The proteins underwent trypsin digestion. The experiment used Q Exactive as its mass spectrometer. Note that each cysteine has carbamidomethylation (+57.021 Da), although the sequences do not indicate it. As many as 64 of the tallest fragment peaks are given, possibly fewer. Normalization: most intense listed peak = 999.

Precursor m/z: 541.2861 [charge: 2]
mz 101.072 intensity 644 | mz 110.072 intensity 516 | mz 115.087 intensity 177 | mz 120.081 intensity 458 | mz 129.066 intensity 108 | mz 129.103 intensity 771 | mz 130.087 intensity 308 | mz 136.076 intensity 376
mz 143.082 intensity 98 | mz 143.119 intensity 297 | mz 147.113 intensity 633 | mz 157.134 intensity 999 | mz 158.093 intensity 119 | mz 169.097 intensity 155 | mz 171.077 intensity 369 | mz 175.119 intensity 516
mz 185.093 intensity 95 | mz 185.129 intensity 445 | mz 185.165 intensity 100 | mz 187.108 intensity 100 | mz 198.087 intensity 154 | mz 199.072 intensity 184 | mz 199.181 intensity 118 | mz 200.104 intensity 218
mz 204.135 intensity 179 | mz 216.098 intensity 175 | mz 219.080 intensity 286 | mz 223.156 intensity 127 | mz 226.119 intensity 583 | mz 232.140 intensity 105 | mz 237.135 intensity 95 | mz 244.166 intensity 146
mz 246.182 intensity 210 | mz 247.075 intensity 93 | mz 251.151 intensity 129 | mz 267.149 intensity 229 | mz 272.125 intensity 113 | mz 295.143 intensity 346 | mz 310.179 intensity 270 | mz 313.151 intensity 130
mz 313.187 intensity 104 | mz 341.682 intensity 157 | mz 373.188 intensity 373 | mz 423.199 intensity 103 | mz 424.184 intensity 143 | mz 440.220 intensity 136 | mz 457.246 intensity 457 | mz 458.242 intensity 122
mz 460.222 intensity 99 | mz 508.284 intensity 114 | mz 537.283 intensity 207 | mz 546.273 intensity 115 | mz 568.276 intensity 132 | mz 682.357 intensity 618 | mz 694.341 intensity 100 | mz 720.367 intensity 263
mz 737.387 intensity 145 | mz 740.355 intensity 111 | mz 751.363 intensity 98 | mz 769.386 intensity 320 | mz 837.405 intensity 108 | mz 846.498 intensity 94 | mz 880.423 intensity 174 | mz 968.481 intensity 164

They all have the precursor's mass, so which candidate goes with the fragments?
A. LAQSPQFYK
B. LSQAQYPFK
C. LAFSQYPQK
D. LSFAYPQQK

Answer: A
Matching b and y ions: 9 for A, 4 for B, 3 for C and 2 for D.

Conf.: firm, 99%
Identified fragments:
147.113 y1 +K
310.179 y2 +Y
457.246 y3 +F
682.357 y5 +PQ
341.682 y5 2+
769.386 y6 +S
968.481 y8 +AQ
185.129 b2 +LA
313.187 b3 +Q
129.103 y1-H2O
130.087 y1-NH3
440.220 y3-NH3
568.276 y4-NH3
880.423 y7-NH3
157.134 a2
295.143 internal QSP-H2O
313.151 internal QSP
373.188 internal PQF
460.222 internal SPQF
101.072 immonium Q
120.081 immonium F
136.076 immonium Y